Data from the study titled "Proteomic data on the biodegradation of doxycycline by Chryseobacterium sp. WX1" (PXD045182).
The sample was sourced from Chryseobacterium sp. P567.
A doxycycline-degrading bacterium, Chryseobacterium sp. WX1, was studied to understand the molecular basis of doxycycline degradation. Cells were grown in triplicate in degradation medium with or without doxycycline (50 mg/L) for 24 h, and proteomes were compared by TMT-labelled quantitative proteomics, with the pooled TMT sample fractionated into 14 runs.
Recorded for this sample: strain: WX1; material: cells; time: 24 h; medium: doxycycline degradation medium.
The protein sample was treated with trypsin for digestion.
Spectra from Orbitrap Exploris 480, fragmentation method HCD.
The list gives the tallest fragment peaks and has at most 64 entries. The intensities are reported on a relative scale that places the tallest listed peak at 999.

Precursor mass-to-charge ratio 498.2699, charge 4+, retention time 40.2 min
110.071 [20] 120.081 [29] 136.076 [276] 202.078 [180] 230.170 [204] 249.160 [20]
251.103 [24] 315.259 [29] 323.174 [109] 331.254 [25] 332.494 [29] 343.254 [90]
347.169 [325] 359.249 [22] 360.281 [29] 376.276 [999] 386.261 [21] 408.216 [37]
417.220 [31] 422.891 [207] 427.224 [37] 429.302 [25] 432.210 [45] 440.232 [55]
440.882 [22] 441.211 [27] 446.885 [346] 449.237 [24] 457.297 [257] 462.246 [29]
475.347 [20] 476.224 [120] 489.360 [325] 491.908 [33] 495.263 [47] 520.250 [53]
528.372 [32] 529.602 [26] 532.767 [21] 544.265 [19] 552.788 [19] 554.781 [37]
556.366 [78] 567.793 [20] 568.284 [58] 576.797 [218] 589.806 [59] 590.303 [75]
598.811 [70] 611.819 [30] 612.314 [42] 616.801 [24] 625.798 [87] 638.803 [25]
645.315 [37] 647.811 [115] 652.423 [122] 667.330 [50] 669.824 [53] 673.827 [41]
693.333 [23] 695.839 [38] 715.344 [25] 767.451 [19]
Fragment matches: 376.28 y(1) | 489.36 y(2) | 136.08 Y immonium | 457.30 b(2) | 230.17 intact tag | 652.42 y(3) | 343.25 b(1) | 556.37 b(3) | 667.33 y(9)(2+) | 528.37 a(3) | 315.26 a(1) | 429.30 a(2) | 616.80 y(8)(2+) | 359.25 y(1)-NH3 | 767.45 y(4) | 544.27 y(7)-NH3(2+)
Likeliest peptide: [TMT6plex]-INVTTQDLADYIK[TMT6plex] plus a calcium ion in place of two protons (+37.947 Da), site not determined (0.90)
Observed mass: 1989.050 Da